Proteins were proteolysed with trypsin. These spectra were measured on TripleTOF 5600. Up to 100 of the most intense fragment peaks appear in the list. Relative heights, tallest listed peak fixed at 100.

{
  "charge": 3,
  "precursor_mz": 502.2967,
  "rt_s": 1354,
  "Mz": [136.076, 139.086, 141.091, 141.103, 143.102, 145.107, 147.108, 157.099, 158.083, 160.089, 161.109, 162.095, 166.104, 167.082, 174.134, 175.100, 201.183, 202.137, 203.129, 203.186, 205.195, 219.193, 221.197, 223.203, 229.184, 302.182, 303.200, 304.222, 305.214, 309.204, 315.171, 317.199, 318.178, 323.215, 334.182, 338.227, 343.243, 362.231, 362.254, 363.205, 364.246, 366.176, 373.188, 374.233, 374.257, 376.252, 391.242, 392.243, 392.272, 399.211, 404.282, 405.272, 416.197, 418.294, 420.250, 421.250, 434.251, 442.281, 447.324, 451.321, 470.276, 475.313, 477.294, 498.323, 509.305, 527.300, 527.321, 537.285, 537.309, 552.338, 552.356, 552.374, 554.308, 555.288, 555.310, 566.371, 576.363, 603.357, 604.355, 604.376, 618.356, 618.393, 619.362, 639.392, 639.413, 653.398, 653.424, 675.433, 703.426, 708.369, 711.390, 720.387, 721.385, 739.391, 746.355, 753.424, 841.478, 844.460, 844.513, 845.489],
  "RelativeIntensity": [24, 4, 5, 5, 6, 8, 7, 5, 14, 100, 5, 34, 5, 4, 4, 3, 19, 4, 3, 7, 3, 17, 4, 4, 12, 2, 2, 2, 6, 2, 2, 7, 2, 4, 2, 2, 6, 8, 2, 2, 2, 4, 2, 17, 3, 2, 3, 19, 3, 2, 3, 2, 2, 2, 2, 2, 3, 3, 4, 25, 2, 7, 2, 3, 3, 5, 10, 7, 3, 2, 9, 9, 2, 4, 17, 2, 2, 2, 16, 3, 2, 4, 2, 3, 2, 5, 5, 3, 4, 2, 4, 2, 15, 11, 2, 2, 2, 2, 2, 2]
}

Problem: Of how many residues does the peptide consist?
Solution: 8 amino acid residues.

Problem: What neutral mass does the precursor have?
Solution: 1503.868 Da; that is (m/z − 1.00728) times 3.

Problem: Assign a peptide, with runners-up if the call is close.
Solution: (+304.21)-SYPSLTTK(+304.21) [very strong]

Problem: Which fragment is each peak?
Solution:
136.076 → immonium Y
305.214 → intact tag
364.246 → a1
392.243 → b1
451.321 → y1
527.321 → a2
552.374 → y2
555.310 → b2
653.424 → y3
721.385 → b4-18
739.391 → b4

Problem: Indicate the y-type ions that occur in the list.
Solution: y1, y2 and y3.

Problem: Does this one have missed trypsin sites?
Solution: No site was missed.

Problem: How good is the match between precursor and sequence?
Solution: The m/z calculates to 502.2992, so the error is -5.0 ppm.

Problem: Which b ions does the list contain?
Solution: b1, b2 and b4.